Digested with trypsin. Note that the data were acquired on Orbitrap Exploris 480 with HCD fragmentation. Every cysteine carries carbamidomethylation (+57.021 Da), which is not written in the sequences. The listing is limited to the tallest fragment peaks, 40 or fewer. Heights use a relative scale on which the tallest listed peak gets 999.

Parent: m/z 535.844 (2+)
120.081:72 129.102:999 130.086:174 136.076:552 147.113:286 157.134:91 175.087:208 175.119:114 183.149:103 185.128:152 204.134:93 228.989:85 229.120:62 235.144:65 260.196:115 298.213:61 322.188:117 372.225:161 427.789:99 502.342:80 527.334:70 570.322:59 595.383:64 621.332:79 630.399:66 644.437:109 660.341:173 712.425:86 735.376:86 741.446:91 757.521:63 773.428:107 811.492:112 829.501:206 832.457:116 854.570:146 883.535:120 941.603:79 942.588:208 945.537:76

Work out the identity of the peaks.
147.11 y1 +K, 260.20 y2 +I, 829.50 y7, 942.59 y8 +L, 712.43 b6, 811.49 b7 +V, 129.10 y1-H2O, 130.09 y1-NH3, 527.33 precursor-NH3(2+)

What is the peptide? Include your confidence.
- KLELVEVIK, 98%
Likely interfering peptide: KSPISLALIK/2 at m/z 535.35, with 644.44 y6, 757.52 y7, 854.57 y8, 941.60 y9